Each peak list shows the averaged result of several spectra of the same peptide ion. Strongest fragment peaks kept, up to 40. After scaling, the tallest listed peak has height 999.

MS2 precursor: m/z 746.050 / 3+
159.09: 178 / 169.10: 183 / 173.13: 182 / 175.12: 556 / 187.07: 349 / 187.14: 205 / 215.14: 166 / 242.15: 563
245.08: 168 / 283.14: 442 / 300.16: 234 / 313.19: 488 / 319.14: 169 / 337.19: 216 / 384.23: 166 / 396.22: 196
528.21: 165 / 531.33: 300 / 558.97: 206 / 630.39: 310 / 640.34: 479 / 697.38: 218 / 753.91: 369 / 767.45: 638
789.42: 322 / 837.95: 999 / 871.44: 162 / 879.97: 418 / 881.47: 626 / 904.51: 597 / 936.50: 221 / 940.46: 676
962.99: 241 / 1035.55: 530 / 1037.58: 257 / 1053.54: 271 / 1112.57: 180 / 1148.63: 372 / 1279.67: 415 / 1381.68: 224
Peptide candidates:
1) E[Glu->pyro-Glu]SLYSPANIMLMHHVTAALR [near certain, 99%]
Mods: cyclisation to pyroglutamate on E1
Theoretical neutral mass: 2235.1293 Da
Intensity explained: 57%
From protein: Protein translocase subunit SecA (secA, P10408)
Residues: 296-315
Peak annotations: 169.10 PA internal, 175.12 y1, 283.14 PAN internal, 384.23 y7^2+, 396.22 PANI internal, 531.33 y5, 630.39 y6, 640.34 y11^2+, 753.91 y13^2+, 767.45 y7, 789.42 y14^2+, 837.95 y15^2+, 881.47 y16^2+, 904.51 y8, 962.99 y17^2+, 1035.55 y9, 1148.63 y10, 1279.67 y11

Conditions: The sample is from Escherichia coli. Fragment ions were generated by HCD.